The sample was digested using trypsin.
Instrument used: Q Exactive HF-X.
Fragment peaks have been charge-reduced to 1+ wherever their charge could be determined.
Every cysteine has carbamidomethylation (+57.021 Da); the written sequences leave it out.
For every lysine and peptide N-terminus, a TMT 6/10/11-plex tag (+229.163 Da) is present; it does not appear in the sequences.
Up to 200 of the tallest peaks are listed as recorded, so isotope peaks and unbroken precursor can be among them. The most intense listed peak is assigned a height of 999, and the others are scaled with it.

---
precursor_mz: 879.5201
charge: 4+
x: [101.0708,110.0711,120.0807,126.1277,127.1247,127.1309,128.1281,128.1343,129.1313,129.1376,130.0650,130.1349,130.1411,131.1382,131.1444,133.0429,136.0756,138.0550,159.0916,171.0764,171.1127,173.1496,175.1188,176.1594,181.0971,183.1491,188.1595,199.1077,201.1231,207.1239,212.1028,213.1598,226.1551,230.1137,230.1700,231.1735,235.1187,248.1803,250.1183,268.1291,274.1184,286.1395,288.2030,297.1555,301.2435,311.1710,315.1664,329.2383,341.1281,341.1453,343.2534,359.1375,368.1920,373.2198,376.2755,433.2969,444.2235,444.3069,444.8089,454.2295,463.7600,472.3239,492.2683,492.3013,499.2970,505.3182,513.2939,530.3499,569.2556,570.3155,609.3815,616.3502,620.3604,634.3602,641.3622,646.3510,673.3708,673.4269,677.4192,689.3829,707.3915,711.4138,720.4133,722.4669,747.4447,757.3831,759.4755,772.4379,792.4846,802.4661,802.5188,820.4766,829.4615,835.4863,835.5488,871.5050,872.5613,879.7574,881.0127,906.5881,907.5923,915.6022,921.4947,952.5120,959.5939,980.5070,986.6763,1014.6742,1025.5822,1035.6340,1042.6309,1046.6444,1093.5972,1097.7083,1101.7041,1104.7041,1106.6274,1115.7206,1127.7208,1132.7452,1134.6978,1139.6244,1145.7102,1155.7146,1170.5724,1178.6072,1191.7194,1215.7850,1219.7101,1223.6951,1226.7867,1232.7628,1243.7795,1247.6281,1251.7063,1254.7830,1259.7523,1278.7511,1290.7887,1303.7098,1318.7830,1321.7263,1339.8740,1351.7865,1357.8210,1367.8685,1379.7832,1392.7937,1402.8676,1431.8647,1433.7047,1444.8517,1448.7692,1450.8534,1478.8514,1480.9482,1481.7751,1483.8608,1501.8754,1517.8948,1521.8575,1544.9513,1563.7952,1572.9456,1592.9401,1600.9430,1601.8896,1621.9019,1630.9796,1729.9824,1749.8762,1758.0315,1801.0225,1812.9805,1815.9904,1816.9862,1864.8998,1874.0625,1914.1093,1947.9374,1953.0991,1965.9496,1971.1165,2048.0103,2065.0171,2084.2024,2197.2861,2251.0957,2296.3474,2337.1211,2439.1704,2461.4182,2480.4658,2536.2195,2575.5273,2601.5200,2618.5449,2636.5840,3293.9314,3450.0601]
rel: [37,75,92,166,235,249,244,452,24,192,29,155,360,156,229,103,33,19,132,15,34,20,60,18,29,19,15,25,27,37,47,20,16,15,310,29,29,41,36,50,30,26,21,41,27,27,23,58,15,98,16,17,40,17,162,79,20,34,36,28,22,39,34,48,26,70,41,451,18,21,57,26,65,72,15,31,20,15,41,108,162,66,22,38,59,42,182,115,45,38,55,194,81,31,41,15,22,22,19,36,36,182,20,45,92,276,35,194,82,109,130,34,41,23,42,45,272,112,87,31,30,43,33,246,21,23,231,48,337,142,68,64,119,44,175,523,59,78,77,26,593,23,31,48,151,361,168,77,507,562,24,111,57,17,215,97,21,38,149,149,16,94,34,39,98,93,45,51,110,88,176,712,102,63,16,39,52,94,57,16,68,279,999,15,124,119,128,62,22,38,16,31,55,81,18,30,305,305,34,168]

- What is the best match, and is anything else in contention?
  1) GKDLSM(ox)IVLLPNEIDGLQKLEEK	almost certain

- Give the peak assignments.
  101.0708 imm Q; 126.1277 tag reporter; 127.1247 tag reporter; 127.1309 tag reporter; 128.1281 tag reporter; 128.1343 tag reporter; 129.1313 tag reporter; 129.1376 tag reporter; 130.1349 tag reporter; 130.1411 tag reporter; 131.1382 tag reporter; 131.1444 tag reporter; 230.1700 whole tag; 231.1735 whole tag M+1; 286.1395 int(IDG); 341.1453 int(PNE); 376.2755 y1; 454.2295 int(LPNE); 505.3182 y2; 569.2556 int(PNEID); 616.3502 y3-H2O; 634.3602 y3; 673.4269 y7++; 747.4447 y4; 759.4755 b3; 871.5050 y11-H2O++; 872.5613 b4; 959.5939 b5; 1042.6309 b6-CH4SO; 1104.7041 y5; 1106.6274 b6; 1155.7146 b7-CH4SO; 1191.7194 a7; 1219.7101 b7; 1232.7628 y6; 1254.7830 b8-CH4SO; 1278.7511 y18++; 1290.7887 a8; 1318.7830 b8; 1367.8685 b9-CH4SO; 1402.8676 y8; 1431.8647 b9; 1480.9482 b10-CH4SO; 1517.8948 y9; 1544.9513 b10; 1630.9796 y10; 1758.0315 precursor++; 1874.0625 y12; 1953.0991 y13-H2O; 1971.1165 y13; 2084.2024 y14; 2197.2861 y15; 2296.3474 y16

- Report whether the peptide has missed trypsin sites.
  Uncut after K2 and K19; total 2.